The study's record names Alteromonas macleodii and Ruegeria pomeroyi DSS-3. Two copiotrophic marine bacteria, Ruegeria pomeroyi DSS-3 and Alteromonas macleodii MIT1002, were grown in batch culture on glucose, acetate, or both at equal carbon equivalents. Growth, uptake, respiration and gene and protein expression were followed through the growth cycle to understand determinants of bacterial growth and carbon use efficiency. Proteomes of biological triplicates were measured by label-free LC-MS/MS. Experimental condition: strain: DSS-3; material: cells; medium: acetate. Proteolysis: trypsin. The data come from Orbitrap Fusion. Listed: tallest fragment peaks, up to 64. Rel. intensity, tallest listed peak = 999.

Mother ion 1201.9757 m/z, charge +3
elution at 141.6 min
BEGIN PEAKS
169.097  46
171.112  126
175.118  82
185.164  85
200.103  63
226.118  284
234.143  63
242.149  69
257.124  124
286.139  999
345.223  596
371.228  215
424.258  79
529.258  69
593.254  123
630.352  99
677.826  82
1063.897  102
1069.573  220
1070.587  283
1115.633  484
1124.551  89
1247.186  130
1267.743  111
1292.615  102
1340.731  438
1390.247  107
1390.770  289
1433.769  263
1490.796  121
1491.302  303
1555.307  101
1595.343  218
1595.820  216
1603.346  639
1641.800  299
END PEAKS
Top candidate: VADLPQNSVTSFDLRPAPAQLAEIAQQLGLDGLR
Estimated confidence: fairly confident
PTMs: none; Molecular formula: C158H259N45O51; Theoretical neutral mass: 3602.9057 Da; Cleavages seen: 12 of 33; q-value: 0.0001; Protein match: DUF177 domain-containing protein (SPO2491, Q5LQJ8); Protein's organism: Ruegeria pomeroyi; Order taken from the database: V1-A2, P5-Q6, T10-D13, L14-I24, A25-L28, G29-D31, G32-L33
Peak identities:
169.097 int. PA
171.112 b2
175.118 y1
200.103 int. AQ
226.118 int. PQ
242.149 int. QL
257.124 int. QQ
286.139 b3
345.223 y3
630.352 y6
1070.587 y10
1115.633 y21++
1340.731 y25++
1390.247 y26++
1433.769 y27++
1490.796 y28++
1491.302 y28++ iso1
1603.346 y30++